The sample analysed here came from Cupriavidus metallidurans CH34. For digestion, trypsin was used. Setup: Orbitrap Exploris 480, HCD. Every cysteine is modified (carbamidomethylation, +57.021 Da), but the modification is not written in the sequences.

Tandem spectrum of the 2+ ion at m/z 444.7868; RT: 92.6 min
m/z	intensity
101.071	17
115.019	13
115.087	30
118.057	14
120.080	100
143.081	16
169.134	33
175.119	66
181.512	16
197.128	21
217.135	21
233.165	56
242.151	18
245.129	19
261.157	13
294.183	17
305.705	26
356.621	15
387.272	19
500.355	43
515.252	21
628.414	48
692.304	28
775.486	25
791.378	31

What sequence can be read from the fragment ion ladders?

The precursor, m/z 444.7868 with charge state 2+, has neutral mass 887.559 Da.

y series, C-terminal residue first, counted from water plus a proton (19.018):
y1 175.119: +156.101 = R
y3 387.272: +212.153 = a gap, perhaps L/I + V
y4 500.355: +113.083 = L/I
y5 628.414: +128.059 = Q
y6 775.486: +147.072 = F
Gap between the last y ion and the whole peptide (MH+): 113.08 = L/I

Result: LFQL[212.153]R, incomplete where a mass is shown. L stands for leucine or isoleucine, which have the same mass.

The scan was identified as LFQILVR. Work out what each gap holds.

212.153: LV, 212.152 by calculation
The peptide's calculated mass is 887.559 Da.

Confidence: high
Fragment matches:
- 175.119: y1
- 387.272: y3
- 500.355: y4
- 628.414: y5
- 775.486: y6
- 261.157: b2
- 233.165: a2
- 242.151: internal QI
- 101.071: imm(Q)
- 120.080: imm(F)